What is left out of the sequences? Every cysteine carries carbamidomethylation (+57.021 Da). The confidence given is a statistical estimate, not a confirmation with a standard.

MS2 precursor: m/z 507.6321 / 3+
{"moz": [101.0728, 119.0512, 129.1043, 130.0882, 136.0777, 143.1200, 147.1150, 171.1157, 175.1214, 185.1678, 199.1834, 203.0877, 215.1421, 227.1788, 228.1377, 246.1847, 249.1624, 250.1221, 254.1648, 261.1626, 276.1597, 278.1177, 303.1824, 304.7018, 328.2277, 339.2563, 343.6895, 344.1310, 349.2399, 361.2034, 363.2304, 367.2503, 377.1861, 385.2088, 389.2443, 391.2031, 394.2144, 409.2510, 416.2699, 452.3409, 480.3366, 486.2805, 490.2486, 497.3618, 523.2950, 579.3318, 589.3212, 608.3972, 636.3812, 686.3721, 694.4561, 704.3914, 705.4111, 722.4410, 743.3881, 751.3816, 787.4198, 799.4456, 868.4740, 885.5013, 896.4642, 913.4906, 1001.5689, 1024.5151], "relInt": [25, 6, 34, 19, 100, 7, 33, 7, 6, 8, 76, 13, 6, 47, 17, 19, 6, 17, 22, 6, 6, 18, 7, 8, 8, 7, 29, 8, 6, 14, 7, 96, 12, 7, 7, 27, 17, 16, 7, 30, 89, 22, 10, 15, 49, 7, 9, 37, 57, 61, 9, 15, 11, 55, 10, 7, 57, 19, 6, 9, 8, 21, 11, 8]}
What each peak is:
y1: 147.1150
y2: 246.1847
y3: 409.2510
y4: 523.2950
y5: 636.3812
y6: 799.4456
y7: 913.4906
b2: 254.1648
b3: 367.2503
b4: 480.3366
b5: 608.3972
b5++: 304.7018
b6: 722.4410
b7: 885.5013
y1-H2O: 129.1043
y1-NH3: 130.0882
y7-NH3: 896.4642
y8-NH3: 1024.5151
b3-H2O: 349.2399
b3-H2O++: 175.1214
b6-NH3: 705.4111
b7-NH3: 868.4740
a3: 339.2563
a4: 452.3409
int. LI-CO: 199.1834
int. LI: 227.1788
int. LN: 228.1377
int. NY-CO: 250.1221
int. NY: 278.1177
int. NYV: 377.1861
int. NYL: 391.2031
imm(Q): 101.0728
imm(Y): 136.0777
Leading candidate: RPLIQNYLNYVK [secure, 99%]
Mods: none; Elemental formula: C71H113N19O18; Theoretical neutral mass: 1519.8511 Da; Protein match: Peptidase U32 (yrrN, A0A1D2L7X8); Position in protein: 172-183; Protein's organism: Brochothrix thermosphacta; Precursor neutral mass: 1519.874 Da

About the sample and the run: Sample conditions: material: bacterial cells; medium: meat simulation medium; time: exponential growth phase. Digestion enzyme: trypsin. Instrument: Q Exactive HF-X, HCD.